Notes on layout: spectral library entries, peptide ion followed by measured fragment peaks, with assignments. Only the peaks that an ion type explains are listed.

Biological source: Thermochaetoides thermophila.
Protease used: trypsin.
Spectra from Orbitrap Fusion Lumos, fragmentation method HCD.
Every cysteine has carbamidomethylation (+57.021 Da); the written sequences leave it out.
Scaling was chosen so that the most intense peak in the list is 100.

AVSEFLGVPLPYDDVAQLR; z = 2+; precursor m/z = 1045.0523
318.183 7 int FLG
346.142 5 int SEF-18
364.150 14 int SEF
416.260 5 y3
477.233 4 int SEFL
487.298 5 y4
516.244 9 b5-18
534.258 9 b5
586.366 16 y5
686.351 9 b7-18
701.394 15 y6
704.354 6 b7
785.422 7 b8-18
1076.532 15 y9
1286.673 100 y11
1442.762 16 y13
1555.831 6 y14
Reliability: 99%

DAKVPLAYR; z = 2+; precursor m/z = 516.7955
187.071 2 b2
200.139 4 int AK
228.171 1 int KV
282.181 1 int PLA
297.156 5 b3-18
299.208 3 int AKV
310.182 3 y5(2+)
315.166 9 b3
386.240 3 a4
396.224 8 b4-18
409.220 1 y3
414.235 26 b4
423.763 3 y7(2+)
459.282 3 y8(2+)
522.304 2 y4
602.330 2 y5-17
619.356 100 y5
718.424 25 y6
846.518 3 y7
Reliability: 99%

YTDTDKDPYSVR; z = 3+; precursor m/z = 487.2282
189.087 6 int TD-28
199.071 5 int TD-18
217.082 10 int TD
237.123 34 a2
244.129 10 int DK
265.118 11 b2
274.187 3 y2
311.171 12 y5(2+)
345.176 4 int TDK
359.156 3 int DKD
361.219 21 y3
368.683 2 y6(2+)
432.732 7 y7(2+)
433.156 4 int TDTD
460.204 11 int DTDK
490.246 5 y8(2+)
524.282 14 y4
531.765 4 y9-18(2+)
540.769 12 y9(2+)
589.277 6 y10-18(2+)
598.283 29 y10(2+)
604.310 2 y5-17
621.335 100 y5
639.804 27 y11-18(2+)
648.807 31 y11(2+)
736.362 25 y6
821.332 2 b7-18
839.344 2 b7
864.457 9 y7
979.483 9 y8
1080.528 2 y9
Reliability: 99%

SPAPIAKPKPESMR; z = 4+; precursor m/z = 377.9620
185.092 8 b2
238.118 7 b3-18
266.149 6 int PAP
282.181 25 int API
310.146 20 y5(2+)
356.203 18 y13(4+)
356.454 22 y13(4+) M+1
393.191 19 y3
410.277 11 int PIAK
418.572 50 y11(3+)
422.720 24 y7(2+)
442.251 11 y12(3+)
486.767 13 y8(2+)
522.286 26 y9(2+)
578.827 23 y10(2+)
619.286 100 y5
627.354 35 y11(2+)
844.433 80 y7
1043.564 12 y9
Reliability: 99%